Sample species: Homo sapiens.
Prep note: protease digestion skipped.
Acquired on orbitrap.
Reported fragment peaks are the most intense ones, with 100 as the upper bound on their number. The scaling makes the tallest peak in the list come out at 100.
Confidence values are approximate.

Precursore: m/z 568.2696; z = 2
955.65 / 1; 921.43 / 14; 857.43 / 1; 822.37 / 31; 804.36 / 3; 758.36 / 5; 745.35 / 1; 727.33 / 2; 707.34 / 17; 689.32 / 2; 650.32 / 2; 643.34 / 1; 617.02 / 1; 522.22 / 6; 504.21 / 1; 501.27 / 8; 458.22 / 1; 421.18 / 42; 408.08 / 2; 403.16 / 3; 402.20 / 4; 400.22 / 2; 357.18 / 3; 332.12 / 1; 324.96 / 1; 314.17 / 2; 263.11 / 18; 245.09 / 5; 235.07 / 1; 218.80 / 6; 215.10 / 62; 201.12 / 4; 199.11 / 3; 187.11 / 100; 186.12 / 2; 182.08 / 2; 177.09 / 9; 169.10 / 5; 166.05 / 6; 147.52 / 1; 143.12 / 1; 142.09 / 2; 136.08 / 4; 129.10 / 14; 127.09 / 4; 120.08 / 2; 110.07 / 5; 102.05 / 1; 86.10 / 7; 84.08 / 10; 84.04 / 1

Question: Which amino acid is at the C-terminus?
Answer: It is alanine (A).

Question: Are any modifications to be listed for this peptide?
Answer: Yes, oxidation on M9.

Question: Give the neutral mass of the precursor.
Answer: Using (m/z − 1.00728) × 2, the mass is 1134.525 Da.

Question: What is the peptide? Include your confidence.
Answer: DVVDGKTPM[Oxidation]SA (99%)

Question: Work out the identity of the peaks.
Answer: 177.09 (y2), 421.18 (y4), 522.22 (y5), 650.32 (y6), 707.34 (y7), 822.37 (y8), 921.43 (y9), 215.10 (b2), 314.17 (b3), 357.18 (y4-CH4SO), 403.16 (y4-H2O), 504.21 (y5-H2O), 689.32 (y7-H2O), 804.36 (y8-H2O), 857.43 (y9-CH4SO), 187.11 (a2), 186.12 (internal-GK), 199.11 (internal-TP), 235.07 (internal-M[Oxidation]S), 245.09 (internal-PM[Oxidation]), 332.12 (internal-PM[Oxidation]S), 400.22 (internal-VDGK), 402.20 (internal-DGKT), 84.08 (imm. K-NH3)